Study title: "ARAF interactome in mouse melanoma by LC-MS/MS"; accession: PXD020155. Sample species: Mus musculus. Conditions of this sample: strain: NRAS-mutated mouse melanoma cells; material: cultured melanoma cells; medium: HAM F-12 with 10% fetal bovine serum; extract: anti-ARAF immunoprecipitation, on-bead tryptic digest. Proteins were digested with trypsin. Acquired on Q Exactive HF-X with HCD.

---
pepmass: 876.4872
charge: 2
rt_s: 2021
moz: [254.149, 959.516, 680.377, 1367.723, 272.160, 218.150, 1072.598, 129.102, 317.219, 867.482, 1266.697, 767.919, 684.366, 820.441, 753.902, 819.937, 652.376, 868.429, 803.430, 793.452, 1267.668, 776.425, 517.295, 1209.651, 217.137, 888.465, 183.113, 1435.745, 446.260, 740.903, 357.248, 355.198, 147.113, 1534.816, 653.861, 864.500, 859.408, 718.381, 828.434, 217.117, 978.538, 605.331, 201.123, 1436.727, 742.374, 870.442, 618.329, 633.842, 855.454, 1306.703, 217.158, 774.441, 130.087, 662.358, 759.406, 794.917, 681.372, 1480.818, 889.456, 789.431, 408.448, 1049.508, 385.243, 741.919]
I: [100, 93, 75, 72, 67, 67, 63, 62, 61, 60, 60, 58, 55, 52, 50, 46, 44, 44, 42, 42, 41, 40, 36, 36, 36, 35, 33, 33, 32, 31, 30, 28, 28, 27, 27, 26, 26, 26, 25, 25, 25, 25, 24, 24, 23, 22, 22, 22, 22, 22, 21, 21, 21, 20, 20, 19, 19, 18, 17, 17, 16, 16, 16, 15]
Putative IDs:
1. ISALTGHLANKEAEVAK - 99%
Modifications: none
Theoretical neutral mass: 1750.9577 Da
Bonds covered: 15 of 16
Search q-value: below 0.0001
Protein's organism: Mus musculus
Neutral mass: 1750.960 Da
Marked peaks: [(254.149, "b3-H2O"), (959.516, "y9"), (680.377, "b7"), (1367.723, "y13"), (272.160, "b3"), (218.150, "y2"), (1072.598, "y10"), (129.102, "y1-H2O"), (317.219, "y3"), (867.482, "precursor-H2O(2+)"), (1266.697, "y12"), (767.919, "b15(2+)"), (684.366, "y13(2+)"), (820.441, "y16(2+)+i"), (819.937, "y16(2+)"), (652.376, "a7"), (803.430, "b16(2+)"), (793.452, "b8"), (776.425, "y15(2+)"), (517.295, "y5"), (1209.651, "y11"), (888.465, "y8"), (183.113, "b2-H2O"), (1435.745, "b14"), (446.260, "y4"), (740.903, "y14(2+)"), (357.248, "a4"), (147.113, "y1"), (1534.816, "b15"), (653.861, "b13(2+)"), (864.500, "b9"), (718.381, "b14(2+)"), (978.538, "b10"), (605.331, "y11(2+)"), (201.123, "b2"), (618.329, "b12(2+)"), (633.842, "y12(2+)"), (1306.703, "b13"), (774.441, "y7"), (130.087, "y1-NH3"), (662.358, "b7-H2O"), (759.406, "b15-NH3(2+)"), (794.917, "b16-NH3(2+)"), (1480.818, "y14"), (385.243, "b4")]